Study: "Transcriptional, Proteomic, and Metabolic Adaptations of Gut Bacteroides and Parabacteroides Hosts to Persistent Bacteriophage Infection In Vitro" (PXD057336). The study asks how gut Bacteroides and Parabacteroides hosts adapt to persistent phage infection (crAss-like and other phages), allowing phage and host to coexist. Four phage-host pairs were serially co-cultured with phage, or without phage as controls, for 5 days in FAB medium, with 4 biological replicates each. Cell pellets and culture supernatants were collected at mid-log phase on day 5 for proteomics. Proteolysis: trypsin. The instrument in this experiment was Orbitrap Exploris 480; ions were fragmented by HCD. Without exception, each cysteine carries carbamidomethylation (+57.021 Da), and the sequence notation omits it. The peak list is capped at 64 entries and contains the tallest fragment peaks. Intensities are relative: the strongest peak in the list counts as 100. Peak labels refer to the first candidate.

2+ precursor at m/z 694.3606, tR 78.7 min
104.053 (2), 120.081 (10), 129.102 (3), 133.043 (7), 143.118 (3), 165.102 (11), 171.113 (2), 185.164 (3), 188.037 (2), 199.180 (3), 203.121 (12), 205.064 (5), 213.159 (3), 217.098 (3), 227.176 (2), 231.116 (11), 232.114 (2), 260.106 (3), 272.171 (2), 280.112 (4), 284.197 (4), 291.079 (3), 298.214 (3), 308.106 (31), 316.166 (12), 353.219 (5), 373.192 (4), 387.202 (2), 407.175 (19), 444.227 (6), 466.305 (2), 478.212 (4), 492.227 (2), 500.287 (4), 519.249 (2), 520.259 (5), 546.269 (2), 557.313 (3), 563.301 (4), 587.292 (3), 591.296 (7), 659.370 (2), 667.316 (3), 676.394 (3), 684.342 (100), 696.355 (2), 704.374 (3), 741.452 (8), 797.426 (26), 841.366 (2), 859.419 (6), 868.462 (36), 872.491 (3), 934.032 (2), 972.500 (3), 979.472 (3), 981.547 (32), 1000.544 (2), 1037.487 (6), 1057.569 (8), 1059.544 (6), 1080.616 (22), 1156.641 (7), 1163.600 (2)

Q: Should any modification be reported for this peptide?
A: Modifications to report: none.

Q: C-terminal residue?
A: R = arginine.

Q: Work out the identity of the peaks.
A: 120.08 = F immonium | 133.04 = C(cam) immonium | 185.16 = VL-CO internal | 213.16 = VL internal | 260.11 = CV internal | 272.17 = y2 | 280.11 = a2 | 284.20 = VLA internal | 298.21 = LAL internal | 308.11 = b2 | 373.19 = CVL internal | 407.18 = b3 | 444.23 = CVLA internal | 520.26 = b4 | 563.30 = a5 | 587.29 = y6 | 591.30 = b5 | 667.32 = y7-NH3 | 684.34 = y7 | 704.37 = b6 | 797.43 = y8 | 868.46 = y9 | 981.55 = y10 | 1080.62 = y11

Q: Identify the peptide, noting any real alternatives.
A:
1) FCVLALPGGNSPR | 99%